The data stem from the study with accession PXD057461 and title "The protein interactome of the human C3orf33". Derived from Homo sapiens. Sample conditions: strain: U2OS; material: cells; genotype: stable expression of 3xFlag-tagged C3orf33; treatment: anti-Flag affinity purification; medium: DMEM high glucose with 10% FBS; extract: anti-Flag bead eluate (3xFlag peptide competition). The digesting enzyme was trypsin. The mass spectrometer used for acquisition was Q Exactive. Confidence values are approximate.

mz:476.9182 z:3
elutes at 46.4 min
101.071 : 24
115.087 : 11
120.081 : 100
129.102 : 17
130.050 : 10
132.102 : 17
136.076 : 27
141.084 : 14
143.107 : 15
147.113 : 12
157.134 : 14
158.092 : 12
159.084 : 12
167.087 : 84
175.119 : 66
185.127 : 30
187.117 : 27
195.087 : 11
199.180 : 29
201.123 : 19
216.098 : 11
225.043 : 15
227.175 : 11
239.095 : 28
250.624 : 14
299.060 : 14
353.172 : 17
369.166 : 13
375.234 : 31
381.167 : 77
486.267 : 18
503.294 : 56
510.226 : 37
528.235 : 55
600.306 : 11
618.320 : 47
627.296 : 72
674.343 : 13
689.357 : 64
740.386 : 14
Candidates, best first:
1) H[+57.0215]WFVLADQSLR	leaning, 65%
2) [+57.0215]-HWFVLADQSLR	doubtful, 25%
Protein: Myosin phosphatase Rho-interacting protein (MPRIP, Q6WCQ1)
Protein positions: 406-416
Organism: Homo sapiens
Assigned peaks (top candidate):
101.071 : 24 "immonium Q"
115.087 : 11 "?"
120.081 : 100 "immonium F"
129.102 : 17 "?"
130.050 : 10 "?"
132.102 : 17 "?"
136.076 : 27 "?"
141.084 : 14 "?"
143.107 : 15 "?"
147.113 : 12 "?"
157.134 : 14 "int. LA-CO"
158.092 : 12 "y1-NH3"
159.084 : 12 "?"
167.087 : 84 "?"
175.119 : 66 "y1"
185.127 : 30 "int. LA"
187.117 : 27 "?"
195.087 : 11 "?"
199.180 : 29 "?"
201.123 : 19 "int. SL"
216.098 : 11 "int. QS"
225.043 : 15 "?"
227.175 : 11 "?"
239.095 : 28 "?"
250.624 : 14 "?"
299.060 : 14 "?"
353.172 : 17 "a2"
369.166 : 13 "?"
375.234 : 31 "y3"
381.167 : 77 "b2"
486.267 : 18 "y4-NH3"
503.294 : 56 "y4"
510.226 : 37 "b3-H2O"
528.235 : 55 "b3"
600.306 : 11 "y5-H2O"
618.320 : 47 "y5"
627.296 : 72 "?"
674.343 : 13 "?"
689.357 : 64 "y6"
740.386 : 14 "b5"